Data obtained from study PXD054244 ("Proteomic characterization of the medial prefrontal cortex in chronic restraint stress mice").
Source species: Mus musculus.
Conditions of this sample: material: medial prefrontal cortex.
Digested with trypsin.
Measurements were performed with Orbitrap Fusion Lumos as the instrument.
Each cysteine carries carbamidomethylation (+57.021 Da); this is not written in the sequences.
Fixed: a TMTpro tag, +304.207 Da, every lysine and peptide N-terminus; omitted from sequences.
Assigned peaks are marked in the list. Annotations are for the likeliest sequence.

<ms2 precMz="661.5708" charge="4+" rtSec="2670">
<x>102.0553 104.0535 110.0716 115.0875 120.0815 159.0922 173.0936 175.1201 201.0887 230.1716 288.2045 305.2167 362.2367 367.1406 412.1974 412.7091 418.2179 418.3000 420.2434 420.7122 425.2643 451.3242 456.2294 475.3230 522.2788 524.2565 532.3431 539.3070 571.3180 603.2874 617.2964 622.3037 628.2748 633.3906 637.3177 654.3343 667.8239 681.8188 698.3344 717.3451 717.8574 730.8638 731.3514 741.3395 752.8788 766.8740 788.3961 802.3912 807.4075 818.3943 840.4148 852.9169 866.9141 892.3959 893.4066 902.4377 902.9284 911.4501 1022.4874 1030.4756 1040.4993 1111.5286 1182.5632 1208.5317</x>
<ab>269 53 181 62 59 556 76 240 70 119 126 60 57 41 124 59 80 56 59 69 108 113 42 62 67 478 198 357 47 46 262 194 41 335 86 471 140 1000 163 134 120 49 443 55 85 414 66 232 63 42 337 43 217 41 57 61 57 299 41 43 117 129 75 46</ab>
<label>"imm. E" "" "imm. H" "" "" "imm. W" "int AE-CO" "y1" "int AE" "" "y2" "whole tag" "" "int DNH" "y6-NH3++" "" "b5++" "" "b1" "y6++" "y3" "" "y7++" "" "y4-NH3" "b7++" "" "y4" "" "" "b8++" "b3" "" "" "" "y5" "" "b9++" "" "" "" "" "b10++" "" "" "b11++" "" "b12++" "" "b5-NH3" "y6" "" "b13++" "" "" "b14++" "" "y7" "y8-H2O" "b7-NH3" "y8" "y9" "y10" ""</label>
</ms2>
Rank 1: DSDGRPDWEVAAEAWDNHLR
P(correct): 0.99
Chemical formula: C108[13C]7H168N32[15N]2O38; Backbone bonds with an ion: 16 of 19; Protein match: Ubiquitin carboxyl-terminal hydrolase 32 (Usp32, F8VPZ3); Taxon: Mus musculus